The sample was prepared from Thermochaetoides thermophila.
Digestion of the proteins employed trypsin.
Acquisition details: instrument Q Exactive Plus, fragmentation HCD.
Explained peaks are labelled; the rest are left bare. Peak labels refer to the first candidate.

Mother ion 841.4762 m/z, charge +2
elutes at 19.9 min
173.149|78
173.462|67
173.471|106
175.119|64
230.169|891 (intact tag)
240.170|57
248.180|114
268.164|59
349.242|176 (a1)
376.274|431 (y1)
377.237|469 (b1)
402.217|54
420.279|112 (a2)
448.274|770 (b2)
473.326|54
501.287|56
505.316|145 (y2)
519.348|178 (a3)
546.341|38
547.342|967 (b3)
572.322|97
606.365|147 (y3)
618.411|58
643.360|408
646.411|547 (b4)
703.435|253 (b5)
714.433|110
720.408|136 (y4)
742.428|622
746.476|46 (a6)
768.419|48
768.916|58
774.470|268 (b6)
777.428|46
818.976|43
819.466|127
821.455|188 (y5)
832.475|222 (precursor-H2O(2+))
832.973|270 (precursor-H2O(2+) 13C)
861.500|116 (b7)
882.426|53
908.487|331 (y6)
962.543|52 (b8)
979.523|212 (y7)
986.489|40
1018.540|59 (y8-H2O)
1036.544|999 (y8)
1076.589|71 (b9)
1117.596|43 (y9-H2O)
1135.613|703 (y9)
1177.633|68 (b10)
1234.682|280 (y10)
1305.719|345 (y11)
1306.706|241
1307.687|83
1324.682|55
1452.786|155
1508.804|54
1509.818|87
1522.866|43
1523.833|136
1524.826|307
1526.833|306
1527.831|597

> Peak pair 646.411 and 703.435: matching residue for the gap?
For a gap of 57.024, the match is glycine (G), with residue mass 57.021.

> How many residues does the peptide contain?
A total of 12 residues.

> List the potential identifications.
1) (+229.16)-FAVVGASTNTEK(+229.16): firm